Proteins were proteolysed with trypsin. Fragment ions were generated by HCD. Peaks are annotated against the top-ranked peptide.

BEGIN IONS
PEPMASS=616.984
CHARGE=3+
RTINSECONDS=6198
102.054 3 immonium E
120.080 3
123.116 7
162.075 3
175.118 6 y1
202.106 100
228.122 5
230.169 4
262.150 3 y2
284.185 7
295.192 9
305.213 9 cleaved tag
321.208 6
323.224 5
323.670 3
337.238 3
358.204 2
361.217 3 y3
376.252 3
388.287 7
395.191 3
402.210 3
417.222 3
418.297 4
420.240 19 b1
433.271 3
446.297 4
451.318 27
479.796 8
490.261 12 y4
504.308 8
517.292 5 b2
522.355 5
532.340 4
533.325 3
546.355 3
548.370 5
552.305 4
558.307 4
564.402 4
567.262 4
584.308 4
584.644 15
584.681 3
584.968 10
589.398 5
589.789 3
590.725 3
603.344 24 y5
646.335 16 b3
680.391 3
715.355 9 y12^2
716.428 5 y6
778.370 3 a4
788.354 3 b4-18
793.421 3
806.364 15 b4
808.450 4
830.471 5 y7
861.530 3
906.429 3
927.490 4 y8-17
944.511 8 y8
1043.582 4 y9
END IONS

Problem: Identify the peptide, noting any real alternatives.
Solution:
* [+304.2071]-DPEC[+57.0215]VNNLLEVSR - 99%

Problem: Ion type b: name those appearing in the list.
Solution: b1, b2, b3 and b4.

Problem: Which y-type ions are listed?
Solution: y1, y2, y3, y4, y5, y6, y7, y8, y9 and y12.

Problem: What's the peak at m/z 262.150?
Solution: mz=262.150; ion=y2; description=the last 2 residues (SR), charge 1+

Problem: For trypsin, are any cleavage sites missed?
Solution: No.